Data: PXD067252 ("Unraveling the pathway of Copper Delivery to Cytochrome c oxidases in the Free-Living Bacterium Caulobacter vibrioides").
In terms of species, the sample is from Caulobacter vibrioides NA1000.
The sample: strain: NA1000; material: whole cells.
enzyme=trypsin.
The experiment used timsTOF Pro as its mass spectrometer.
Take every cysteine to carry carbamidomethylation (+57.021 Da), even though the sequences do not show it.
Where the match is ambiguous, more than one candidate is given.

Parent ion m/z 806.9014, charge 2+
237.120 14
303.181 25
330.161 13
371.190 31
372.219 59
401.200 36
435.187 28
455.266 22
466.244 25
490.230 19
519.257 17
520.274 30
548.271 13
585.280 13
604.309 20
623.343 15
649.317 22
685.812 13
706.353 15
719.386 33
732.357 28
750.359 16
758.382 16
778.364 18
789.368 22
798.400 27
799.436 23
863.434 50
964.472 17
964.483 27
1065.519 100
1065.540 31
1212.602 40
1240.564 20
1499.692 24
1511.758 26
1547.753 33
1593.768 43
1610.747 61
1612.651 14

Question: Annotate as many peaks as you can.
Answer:
y10: 1065.519
y3: 372.219
y8: 863.434
y11: 1212.602
b4: 401.200
y6: 719.386
a5: 520.274
internal-TDAF: 435.187
b7-H2O: 732.357
parent-NH3^2: 798.400
y14: 1499.692
b6: 649.317
b8-H2O: 789.368
y4: 519.257
y9: 964.472
b7: 750.359
b5: 548.271
b3: 330.161

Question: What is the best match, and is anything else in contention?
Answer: LTDAFTTGSSIM[Oxidation]PQK (0.99)